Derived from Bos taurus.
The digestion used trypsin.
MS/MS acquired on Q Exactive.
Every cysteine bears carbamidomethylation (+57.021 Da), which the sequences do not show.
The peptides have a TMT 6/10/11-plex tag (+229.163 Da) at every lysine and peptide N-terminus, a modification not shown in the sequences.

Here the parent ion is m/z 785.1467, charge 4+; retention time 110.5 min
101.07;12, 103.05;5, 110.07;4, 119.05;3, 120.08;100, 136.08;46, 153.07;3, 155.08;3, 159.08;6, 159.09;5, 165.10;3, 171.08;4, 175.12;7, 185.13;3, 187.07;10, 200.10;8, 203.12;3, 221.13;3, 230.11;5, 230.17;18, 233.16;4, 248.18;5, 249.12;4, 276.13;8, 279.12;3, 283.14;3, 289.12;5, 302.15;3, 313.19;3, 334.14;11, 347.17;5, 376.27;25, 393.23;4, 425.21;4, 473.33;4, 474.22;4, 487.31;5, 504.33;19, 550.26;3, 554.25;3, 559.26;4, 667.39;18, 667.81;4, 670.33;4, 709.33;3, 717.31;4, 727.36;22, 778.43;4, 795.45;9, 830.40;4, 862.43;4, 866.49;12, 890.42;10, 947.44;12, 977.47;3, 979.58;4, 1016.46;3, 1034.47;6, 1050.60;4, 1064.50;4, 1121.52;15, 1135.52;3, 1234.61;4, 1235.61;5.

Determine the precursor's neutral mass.
The m/z less the proton mass (1.00728), all multiplied by 4, is 3136.558 Da.

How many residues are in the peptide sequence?
Residues: 24.

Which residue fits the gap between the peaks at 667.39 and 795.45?
The residue matching the gap of 128.06 is glutamine (Q), residue mass 128.06.

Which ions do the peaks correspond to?
- y1, 376.27
- y2, 504.33
- y3, 667.39
- y4, 795.45
- y5, 866.49
- y7, 1050.60
- y11²⁺, 778.43
- b1, 393.23
- b4, 670.33
- b5, 727.36
- b6, 890.42
- b7, 947.44
- b8, 1034.47
- b9, 1135.52
- y2-NH3, 487.31
- b8-H2O, 1016.46
- a6, 862.43
- int. AL, 185.13
- int. QA, 200.10
- int. TF-CO, 221.13
- int. TQ, 230.11
- int. TF, 249.12
- int. FQ, 276.13
- int. FM, 279.12
- int. QAL, 313.19
- int. FQA, 347.17
- Imm-Q, 101.07
- Imm-F, 120.08
- Imm-Y, 136.08
- tag ion, 230.17

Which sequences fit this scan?
  YYGGGYGSTQATFMVFQALAQYQK | probable, 90%

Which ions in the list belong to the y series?
y1, y2, y3, y4, y5, y7 and y11.

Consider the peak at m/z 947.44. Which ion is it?
The ion at m/z 947.44 is b7, corresponding to the first 7 residues (YYGGGYG), charge 1+.

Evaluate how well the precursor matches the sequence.
The error is -5.0 ppm, given a calculated m/z of 785.1506.